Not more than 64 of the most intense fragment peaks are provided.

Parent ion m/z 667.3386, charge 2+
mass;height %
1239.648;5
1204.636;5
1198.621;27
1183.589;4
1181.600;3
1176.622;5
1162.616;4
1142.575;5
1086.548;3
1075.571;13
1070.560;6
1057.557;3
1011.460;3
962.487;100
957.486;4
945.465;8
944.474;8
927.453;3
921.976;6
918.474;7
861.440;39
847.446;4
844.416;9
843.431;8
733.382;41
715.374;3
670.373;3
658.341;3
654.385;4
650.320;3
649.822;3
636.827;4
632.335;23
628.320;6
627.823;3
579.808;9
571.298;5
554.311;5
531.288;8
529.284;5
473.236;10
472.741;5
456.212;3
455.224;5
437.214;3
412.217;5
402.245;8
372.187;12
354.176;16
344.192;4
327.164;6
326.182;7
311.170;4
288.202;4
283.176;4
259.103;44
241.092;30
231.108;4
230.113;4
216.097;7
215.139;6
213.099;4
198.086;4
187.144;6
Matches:
- [Carbamyl]-NTLTQTTENLR (confidence 99%)
PTMs: carbamylation on the N-terminus; Molecular formula: C53H92N18O22; Error: -0.5 ppm; Share of listed intensity explained: 72%; Organism: Homo sapiens; Neutral mass: 1332.663 Da; Residues the ladder does not order: L10-R11
Explained peaks: 187.144 int TL-CO | 215.139 int TL | 230.113 int TQ | 231.108 a2 | 241.092 b2-H2O | 259.103 b2 | 288.202 y2 | 344.192 a3 | 354.176 b3-H2O | 372.187 b3 | 402.245 y3 | 455.224 b4-H2O | 456.212 b4-NH3 | 472.741 y8-H2O^2 | 473.236 b4 | 529.284 y9-H2O^2 | 531.288 y4 | 579.808 y10-H2O^2 | 632.335 y5 | 715.374 y6-H2O | 733.382 y6 | 843.431 y7-H2O | 844.416 y7-NH3 | 861.440 y7 | 944.474 y8-H2O | 945.465 y8-NH3 | 962.487 y8 | 1057.557 y9-H2O | 1075.571 y9 | 1176.622 y10

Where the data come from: The sample analysed here came from Homo sapiens. Sample details: strain: BT-474; material: cultured breast cancer cells; extract: full proteome, hydrophilic strong anion exchange fractionation; fraction: 4. Protease for the digest: trypsin. Ions fragmented via HCD.